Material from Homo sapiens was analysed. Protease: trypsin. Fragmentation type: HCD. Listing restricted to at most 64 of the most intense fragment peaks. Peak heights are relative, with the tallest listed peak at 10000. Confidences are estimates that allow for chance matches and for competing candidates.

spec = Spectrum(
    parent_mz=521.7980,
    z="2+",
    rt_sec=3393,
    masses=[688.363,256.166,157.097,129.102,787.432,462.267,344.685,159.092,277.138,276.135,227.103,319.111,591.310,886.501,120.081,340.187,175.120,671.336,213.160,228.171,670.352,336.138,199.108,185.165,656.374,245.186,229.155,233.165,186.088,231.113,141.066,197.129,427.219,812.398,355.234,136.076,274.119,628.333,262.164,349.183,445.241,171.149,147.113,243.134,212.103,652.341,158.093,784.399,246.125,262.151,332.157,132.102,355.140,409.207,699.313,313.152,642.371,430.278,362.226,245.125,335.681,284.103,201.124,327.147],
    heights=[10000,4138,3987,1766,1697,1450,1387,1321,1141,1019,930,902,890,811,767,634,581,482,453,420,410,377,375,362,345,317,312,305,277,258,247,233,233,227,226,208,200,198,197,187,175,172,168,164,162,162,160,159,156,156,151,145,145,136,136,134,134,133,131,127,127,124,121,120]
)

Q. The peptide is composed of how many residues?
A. Residue count: 9.

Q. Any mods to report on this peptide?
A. Yes, it carries carbamylation on the N-terminus.

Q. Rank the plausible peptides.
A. [Carbamyl]-LVVPELSSR (confidence 99%)

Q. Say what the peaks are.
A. a1 at 129.10, b1 at 157.10, y1-17 at 158.09, y1 at 175.12, internal-VP at 197.13, internal-PE-28 at 199.11, internal-LS at 201.12, internal-PE at 227.10, a2 at 228.17, internal-EL at 243.13, y2-17 at 245.13, b2 at 256.17, y2 at 262.15, y3-17 at 332.16, y6-18^2 at 335.68, internal-PEL at 340.19, y6^2 at 344.69, y3 at 349.18, b3 at 355.23, internal-PELS at 427.22, y4-17 at 445.24, y4 at 462.27, y5 at 591.31, y6-18 at 670.35, y6-17 at 671.34, y6 at 688.36, y7 at 787.43, y8 at 886.50

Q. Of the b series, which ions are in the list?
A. b1, b2 and b3.